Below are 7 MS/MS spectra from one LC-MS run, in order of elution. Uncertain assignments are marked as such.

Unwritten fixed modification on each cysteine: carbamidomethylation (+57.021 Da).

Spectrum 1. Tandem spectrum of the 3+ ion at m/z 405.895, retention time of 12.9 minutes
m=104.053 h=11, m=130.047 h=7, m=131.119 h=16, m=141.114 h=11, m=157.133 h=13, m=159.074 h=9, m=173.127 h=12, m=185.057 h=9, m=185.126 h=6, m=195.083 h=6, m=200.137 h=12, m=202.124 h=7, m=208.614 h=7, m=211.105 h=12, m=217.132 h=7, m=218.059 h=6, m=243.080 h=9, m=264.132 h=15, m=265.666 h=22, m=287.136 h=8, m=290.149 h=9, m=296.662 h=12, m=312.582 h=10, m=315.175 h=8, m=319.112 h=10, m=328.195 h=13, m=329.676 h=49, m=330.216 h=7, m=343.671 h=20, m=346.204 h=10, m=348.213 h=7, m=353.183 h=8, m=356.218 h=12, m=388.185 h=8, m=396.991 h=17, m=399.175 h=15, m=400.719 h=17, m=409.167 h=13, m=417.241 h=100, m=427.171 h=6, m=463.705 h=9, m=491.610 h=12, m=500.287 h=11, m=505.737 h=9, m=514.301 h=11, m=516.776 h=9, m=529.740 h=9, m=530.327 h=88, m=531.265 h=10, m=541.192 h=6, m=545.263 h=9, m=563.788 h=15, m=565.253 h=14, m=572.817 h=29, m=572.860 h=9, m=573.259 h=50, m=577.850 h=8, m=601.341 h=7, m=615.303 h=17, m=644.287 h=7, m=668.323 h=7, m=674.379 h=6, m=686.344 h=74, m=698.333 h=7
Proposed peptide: ASREEILAQAK (high, 99%)
Molecular formula: C51H90N16O18; Calculated monoisotopic mass: 1214.6619 Da; Order not shown by the fragments: Q9-K11
Annotated peaks:
417.241: y4
530.327: y5
686.344: b6
573.259: b5
572.817: y10 2+
265.666: y5 2+
343.671: b6 2+
157.133: internal LA-CO
328.195: y3-H2O
200.137: y2-H2O
356.218: internal EIL
346.204: y3
159.074: b2
545.263: a5
315.175: b3
287.136: b5 2+
668.323: b6-H2O
185.126: internal LA

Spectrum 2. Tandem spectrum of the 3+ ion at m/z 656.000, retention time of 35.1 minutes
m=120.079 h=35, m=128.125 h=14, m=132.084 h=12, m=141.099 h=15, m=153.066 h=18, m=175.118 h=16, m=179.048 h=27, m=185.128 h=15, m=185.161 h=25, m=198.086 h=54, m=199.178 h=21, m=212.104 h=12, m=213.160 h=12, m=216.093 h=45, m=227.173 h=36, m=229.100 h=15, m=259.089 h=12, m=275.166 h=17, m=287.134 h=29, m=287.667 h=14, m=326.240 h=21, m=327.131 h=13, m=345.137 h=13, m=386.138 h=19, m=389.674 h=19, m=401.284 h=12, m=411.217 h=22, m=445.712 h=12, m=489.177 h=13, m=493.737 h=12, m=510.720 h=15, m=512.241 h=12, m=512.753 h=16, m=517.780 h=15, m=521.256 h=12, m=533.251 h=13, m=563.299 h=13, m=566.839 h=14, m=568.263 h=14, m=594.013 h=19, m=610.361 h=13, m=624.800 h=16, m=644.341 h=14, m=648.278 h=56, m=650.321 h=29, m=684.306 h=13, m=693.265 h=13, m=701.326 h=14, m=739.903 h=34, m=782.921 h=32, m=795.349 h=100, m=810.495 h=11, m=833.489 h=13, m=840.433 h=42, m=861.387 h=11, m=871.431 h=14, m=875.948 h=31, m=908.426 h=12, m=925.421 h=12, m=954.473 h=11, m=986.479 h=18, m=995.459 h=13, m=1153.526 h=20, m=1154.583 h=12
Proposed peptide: GSAADSEESPAIEAIHLLR (fairly high, 90%)
Molecular formula: C83H136N24O31; Calculated monoisotopic mass: 1964.9803 Da; Order not shown by the fragments: G1-A3, S6-E8, P10-H16
Annotated peaks:
198.086: b3-H2O
840.433: y15 2+
782.921: y14 2+
875.948: y16 2+
287.134: b4
650.321: precursor-NH3 3+
175.118: y1
566.839: y10 2+
345.137: internal SAAD
610.361: y11 2+
833.489: y7-H2O
401.284: y3

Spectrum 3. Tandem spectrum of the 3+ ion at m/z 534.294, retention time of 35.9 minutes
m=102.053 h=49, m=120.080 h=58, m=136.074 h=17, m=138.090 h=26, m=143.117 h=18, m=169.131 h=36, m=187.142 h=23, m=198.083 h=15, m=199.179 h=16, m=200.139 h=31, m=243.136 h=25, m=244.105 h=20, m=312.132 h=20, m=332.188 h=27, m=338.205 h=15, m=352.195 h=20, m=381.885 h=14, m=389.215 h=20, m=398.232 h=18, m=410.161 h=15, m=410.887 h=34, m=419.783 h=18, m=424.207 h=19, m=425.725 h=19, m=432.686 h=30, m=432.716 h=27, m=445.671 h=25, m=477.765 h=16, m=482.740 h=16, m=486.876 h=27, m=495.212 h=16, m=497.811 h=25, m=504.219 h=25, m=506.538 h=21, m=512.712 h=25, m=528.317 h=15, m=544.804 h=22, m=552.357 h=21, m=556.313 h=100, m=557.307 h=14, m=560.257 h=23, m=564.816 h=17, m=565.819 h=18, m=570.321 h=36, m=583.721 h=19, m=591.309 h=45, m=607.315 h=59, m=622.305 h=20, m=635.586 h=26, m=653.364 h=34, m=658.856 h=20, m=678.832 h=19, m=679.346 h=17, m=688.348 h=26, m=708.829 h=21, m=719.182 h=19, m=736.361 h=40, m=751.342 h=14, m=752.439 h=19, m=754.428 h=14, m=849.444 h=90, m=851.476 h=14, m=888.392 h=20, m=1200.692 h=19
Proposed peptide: LLQSNPVLEAFGNAK (high, 99%)
Molecular formula: C72H117N19O22; Calculated monoisotopic mass: 1599.8621 Da; Order not shown by the fragments: L1-N5, A10-F11, N13-K15
Annotated peaks:
556.313: b5
849.444: y8
607.315: y6
120.080: Imm-F
736.361: y7
653.364: b6
200.139: y2-H2O
332.188: y3
389.215: y4
752.439: b7
679.346: y13-NH3 2+
199.179: a2
338.205: b3-NH3
528.317: a5

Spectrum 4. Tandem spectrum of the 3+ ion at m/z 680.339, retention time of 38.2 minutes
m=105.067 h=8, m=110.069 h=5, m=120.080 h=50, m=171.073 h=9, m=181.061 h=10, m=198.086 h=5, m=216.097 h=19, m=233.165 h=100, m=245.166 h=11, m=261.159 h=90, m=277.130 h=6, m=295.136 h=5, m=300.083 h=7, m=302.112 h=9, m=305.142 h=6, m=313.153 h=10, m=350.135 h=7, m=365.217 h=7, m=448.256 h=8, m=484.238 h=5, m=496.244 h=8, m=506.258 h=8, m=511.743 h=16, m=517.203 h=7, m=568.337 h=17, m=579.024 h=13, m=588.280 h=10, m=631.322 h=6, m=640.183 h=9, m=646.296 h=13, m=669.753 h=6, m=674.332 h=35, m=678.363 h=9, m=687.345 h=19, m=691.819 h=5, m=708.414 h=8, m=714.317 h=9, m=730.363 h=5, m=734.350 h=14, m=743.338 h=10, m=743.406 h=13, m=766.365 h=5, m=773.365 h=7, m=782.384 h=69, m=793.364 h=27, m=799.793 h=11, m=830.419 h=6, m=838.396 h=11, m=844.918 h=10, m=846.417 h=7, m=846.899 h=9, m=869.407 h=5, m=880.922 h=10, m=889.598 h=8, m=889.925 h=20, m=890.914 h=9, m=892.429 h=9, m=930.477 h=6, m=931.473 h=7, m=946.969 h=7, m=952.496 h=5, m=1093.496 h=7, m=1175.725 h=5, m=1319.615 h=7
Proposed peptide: FLSQPFQVAEVFTGHM(ox)GK (high, 99%)
Molecular formula: C94H139N23O26S; Calculated monoisotopic mass: 2037.9982 Da; Order not shown by the fragments: F1-L2, P5-F6, Q7-E10, T13-H15, M16-K18
Annotated peaks:
233.165: a2
261.159: b2
782.384: y14 2+
120.080: Imm-F
674.332: precursor-H2O 3+
793.364: y7
889.925: y16 2+
216.097: internal SQ
646.296: y6
844.918: b15 2+
880.922: y16-H2O 2+
892.429: y8
846.417: y15 2+
773.365: y14-H2O 2+
1319.615: y12
830.419: b7-H2O
930.477: b8-NH3
198.086: internal SQ-H2O
110.069: Imm-H

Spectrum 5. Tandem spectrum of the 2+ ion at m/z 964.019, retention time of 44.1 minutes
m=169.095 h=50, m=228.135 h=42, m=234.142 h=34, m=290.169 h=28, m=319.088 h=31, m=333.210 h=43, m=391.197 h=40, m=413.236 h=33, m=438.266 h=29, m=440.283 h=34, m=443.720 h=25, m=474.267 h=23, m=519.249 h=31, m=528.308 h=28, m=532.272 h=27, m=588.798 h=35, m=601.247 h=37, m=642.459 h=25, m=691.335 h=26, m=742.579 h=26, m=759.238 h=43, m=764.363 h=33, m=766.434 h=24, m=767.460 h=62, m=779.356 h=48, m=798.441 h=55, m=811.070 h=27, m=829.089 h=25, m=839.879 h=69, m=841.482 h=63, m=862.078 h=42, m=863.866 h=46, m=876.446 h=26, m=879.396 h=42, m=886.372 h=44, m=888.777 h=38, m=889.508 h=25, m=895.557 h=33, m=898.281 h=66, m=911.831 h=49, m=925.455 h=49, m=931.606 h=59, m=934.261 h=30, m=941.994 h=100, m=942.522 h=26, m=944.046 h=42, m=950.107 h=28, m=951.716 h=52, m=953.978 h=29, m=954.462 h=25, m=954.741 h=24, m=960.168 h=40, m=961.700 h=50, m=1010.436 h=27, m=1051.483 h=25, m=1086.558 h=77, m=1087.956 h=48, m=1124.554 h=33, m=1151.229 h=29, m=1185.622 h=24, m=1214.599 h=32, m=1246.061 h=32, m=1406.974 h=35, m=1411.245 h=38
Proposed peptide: LPAPLSYVPVPMTGLTDR (low, 60%); alternatively something else (low, 40%)
Annotated peaks:
1086.558: y10
841.482: b8
391.197: y3
1185.622: y11

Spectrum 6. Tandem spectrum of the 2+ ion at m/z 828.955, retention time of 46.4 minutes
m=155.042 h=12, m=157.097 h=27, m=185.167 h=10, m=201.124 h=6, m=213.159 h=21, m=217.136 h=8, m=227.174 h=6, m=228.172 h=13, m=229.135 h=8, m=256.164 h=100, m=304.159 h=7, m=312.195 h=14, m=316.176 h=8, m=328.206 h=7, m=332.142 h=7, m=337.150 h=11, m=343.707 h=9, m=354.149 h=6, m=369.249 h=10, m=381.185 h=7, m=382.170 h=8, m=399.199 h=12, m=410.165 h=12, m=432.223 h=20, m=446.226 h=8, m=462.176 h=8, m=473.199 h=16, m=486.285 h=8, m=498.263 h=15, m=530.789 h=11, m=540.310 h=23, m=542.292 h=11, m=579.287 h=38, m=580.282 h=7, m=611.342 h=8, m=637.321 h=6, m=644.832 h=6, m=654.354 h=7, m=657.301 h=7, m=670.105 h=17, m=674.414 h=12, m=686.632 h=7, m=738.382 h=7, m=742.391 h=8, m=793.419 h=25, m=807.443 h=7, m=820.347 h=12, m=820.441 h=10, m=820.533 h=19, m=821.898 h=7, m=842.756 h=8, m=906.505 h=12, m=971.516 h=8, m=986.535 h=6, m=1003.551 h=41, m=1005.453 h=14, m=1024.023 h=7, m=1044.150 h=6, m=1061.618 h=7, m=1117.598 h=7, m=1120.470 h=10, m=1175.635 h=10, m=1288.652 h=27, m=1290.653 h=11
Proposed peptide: GVLMVGPPGTGKTMLAK (very low, 20%); alternatively VEELARSLRADIER (very low, 5%); alternatively something else (medium, 75%)
Annotated peaks (top candidate):
1003.551: y10
157.097: b2
906.505: y9
542.292: y11-NH3 2+
820.441: precursor-NH3 2+
742.391: y15-NH3 2+
654.354: b7
986.535: y10-NH3
201.124: y2-NH3

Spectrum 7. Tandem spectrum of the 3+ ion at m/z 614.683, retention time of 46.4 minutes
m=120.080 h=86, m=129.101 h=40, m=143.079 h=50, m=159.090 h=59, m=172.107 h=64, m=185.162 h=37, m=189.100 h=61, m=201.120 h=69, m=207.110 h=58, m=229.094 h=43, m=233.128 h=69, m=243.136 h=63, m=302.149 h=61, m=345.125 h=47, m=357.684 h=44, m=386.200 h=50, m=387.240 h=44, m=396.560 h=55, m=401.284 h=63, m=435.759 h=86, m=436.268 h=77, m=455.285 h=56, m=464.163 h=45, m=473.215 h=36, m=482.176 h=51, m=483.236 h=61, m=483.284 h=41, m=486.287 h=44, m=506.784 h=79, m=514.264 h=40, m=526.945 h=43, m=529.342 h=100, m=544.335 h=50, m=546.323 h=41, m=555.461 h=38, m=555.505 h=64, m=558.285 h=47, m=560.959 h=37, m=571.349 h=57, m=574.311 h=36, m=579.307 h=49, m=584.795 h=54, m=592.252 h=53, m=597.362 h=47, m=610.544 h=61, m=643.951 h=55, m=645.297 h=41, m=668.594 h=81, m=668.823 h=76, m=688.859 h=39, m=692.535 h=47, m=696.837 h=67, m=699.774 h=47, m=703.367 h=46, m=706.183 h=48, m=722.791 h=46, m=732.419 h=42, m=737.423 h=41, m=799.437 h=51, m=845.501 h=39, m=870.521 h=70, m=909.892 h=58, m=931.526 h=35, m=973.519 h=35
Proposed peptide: LGMIAGGTGITPMLQLIR (fairly high, 90%)
Molecular formula: C81H144N22O22S2; Calculated monoisotopic mass: 1841.0267 Da; Order not shown by the fragments: L1-M3, I4-T8, G9-I10, M13-L14, L16-R18
Annotated peaks:
529.342: y4
435.759: y7 2+
870.521: y7
401.284: y3
302.149: b3
571.349: y10 2+
387.240: y6 2+
486.287: y8 2+

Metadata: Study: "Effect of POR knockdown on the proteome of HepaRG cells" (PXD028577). This sample is of Homo sapiens origin. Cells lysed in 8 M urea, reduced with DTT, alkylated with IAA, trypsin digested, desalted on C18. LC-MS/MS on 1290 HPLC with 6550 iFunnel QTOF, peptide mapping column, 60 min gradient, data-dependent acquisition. Experimental condition: strain: HepaRG; material: differentiated HepaRG cells. The sample was digested using trypsin. These spectra were measured on 6550 iFunnel Q-TOF LC/MS.